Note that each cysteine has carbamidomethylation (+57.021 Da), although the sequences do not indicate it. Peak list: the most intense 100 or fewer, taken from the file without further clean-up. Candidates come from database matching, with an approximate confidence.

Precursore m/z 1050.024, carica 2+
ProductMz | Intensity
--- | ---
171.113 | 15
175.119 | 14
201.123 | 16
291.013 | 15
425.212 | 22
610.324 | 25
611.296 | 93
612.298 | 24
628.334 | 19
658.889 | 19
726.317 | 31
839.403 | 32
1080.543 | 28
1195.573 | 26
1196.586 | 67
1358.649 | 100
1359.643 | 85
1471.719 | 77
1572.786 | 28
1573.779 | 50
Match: IGIGDATLYDQILDW(+15.99)SFR (confidence 0.50)
Precursor neutral mass: 2098.033 Da
Fragment ions: 1358.65 y10; 611.30 y4; 1359.64 y10 isotope; 1471.72 y11; 1573.78 y12 isotope; 839.40 y6; 726.32 y5; 1572.79 y12; 1080.54 y8; 1195.57 y9; 610.32 b7-H2O; 612.30 y4 isotope; 628.33 b7; 171.11 b2; 175.12 y1

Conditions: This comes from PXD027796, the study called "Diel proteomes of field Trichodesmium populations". The sample: organism: Trichodesmium; material: colonies of mixed morphology; setting: open ocean surface, subtropical Atlantic; extract: SDS protein extract, tryptic digest. Enzyme used for proteolysis: trypsin. Spectrometer: Q Exactive HF.